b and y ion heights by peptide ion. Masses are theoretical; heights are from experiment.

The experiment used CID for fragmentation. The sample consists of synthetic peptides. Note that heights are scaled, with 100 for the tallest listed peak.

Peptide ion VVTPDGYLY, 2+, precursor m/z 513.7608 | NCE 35
182.0812 71 y1
199.1441 9 b2
295.1652 42 y2
300.1918 18 b3
397.2445 3 b4
458.2286 11 y3
569.2930 4 b6
630.2770 3 y5
727.3297 29 y6
732.3563 30 b7
828.3774 9 y7
845.4404 100 b8
927.4458 1 y8

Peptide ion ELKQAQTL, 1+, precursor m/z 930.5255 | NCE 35
361.2082 2 y3
371.2289 10 b3
499.2875 63 b4
560.3038 45 y5
570.3246 39 b5
688.3988 100 y6
698.3832 74 b6
799.4308 80 b7
801.4828 46 y7

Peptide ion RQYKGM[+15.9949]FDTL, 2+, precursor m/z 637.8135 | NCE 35
233.1496 5 y2
285.1670 5 b2
348.1765 1 y3
390.6947 2 b6^2+
414.2020 1 y7^2+
448.2303 16 b3
464.2289 11 b7^2+
495.2449 3 y4
521.7424 100 b8^2+
572.2662 31 b9^2+
576.3253 31 b4
633.3467 1 b5
642.2803 1 y5
699.3018 4 y6
780.3821 11 b6
827.3968 4 y7
927.4506 4 b7
990.4601 2 y8
1042.4774 6 b8
1118.5187 1 y9
1143.5251 1 b9

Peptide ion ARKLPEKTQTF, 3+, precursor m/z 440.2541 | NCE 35
166.0863 31 y1
178.6239 1 b3^2+
228.1455 2 b2
235.1659 9 b4^2+
267.1339 15 y2
283.6923 3 b5^2+
312.6712 1 y5^2+
348.2136 22 b6^2+
356.2405 10 b3
377.1925 1 y6^2+
395.1925 1 y3
412.2610 7 b7^2+
425.7189 49 y7^2+
462.7849 6 b8^2+
469.3245 28 b4
482.2609 5 y8^2+
496.2402 2 y4
526.8142 55 b9^2+
546.3084 1 y9^2+
566.3773 1 b5
577.3380 100 b10^2+
624.3351 5 y5
624.3589 5 y10^2+
695.4199 3 b6
753.3777 3 y6
823.5148 2 b7
850.4305 4 y7
924.5625 1 b8
963.5146 1 y8
1091.6095 1 y9